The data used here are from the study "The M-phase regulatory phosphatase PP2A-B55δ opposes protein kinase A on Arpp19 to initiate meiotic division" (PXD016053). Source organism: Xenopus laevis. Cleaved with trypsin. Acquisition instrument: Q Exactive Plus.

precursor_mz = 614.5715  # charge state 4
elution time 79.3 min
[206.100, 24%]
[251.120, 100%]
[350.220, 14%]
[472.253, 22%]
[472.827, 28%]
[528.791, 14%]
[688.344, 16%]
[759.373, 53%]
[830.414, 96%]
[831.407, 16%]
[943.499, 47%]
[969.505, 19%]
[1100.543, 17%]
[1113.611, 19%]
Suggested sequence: MFIVHTIEEIEGLIAAHEQFK
Match confidence: 90%
Alternatives: none found
Mods: none
Share of listed intensity explained: 82%
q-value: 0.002
Neutral mass: 2454.257 Da
Peptide ends: one end was not made by the enzyme
Fragment annotation: 251.12 [a(2)], 350.22 [internal-IVH], 472.25 [y(8)++], 528.79 [y(9)++], 688.34 [y(5)], 759.37 [y(6)], 830.41 [y(7)], 943.50 [y(8)], 1100.54 [b(9)], 1113.61 [y(10)]